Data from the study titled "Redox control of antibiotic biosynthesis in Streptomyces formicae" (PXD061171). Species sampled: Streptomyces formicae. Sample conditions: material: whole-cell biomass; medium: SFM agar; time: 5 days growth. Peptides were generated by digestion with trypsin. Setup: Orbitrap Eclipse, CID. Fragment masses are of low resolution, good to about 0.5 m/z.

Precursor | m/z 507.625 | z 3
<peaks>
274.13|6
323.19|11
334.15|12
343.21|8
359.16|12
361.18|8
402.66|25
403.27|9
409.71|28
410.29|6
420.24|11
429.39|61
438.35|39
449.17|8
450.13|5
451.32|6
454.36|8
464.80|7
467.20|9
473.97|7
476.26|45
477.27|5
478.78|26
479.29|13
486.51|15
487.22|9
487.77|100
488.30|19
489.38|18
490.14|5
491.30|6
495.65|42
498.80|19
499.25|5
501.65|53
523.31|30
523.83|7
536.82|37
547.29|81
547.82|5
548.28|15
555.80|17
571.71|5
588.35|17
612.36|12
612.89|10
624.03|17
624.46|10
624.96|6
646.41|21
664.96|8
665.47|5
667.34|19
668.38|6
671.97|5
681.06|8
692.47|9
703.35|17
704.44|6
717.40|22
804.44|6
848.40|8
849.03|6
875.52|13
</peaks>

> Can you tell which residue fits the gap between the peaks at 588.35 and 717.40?
gap=129.05; residue=glutamate (E); residue mass=129.04

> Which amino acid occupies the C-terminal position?
Arginine [R].

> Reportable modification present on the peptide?
Yes, it carries a TMTpro tag on the N-terminus.

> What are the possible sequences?
(tmtpro)-LAVETGVADSVR (0.99)

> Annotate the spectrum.
361.18	y3+
402.66	y8++
429.39	b6-H2O++
438.35	b6++
467.20	y9++
476.26	y4+
477.27	y4+ iso1
478.78	b7-H2O++
487.77	b7++
501.65	prec-H2O+++
523.31	b8++
547.29	y5+
588.35	b3+
624.46	b10++
646.41	y6+
664.96	b11-H2O++
703.35	y7+
704.44	y7+ iso1
717.40	b4+
804.44	y8+
875.52	b6+

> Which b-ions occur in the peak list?
b3, b4, b6, b7, b8 and b10.